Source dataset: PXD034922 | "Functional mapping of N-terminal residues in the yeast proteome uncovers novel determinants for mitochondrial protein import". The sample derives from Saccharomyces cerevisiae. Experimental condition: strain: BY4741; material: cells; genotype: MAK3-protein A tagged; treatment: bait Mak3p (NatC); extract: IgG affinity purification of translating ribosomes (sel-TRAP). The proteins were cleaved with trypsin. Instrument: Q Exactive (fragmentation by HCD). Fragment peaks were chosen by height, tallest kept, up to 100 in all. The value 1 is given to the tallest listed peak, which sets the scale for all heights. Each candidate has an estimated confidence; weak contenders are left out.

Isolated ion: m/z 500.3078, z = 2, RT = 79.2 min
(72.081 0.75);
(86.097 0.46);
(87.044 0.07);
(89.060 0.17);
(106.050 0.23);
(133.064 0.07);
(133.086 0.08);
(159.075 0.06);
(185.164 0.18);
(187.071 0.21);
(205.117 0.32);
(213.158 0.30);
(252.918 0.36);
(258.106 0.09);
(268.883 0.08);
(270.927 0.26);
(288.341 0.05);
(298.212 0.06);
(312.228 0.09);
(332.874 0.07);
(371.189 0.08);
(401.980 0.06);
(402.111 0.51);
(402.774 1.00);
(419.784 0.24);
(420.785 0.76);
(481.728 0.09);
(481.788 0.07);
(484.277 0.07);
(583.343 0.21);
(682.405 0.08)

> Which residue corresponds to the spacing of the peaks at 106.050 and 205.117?
For a gap of 99.067, the match is valine (V), with residue mass 99.068.

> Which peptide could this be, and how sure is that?
  GEALLVVLVS: secure

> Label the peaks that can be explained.
72.081 (immonium V), 86.097 (immonium L/I), 106.050 (y1), 159.075 (a2), 187.071 (b2), 205.117 (y2), 258.106 (b3), 298.212 (ALL internal), 312.228 (LVV internal), 371.189 (b4), 484.277 (b5), 583.343 (b6), 682.405 (b7)

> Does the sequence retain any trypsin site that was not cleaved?
No, none.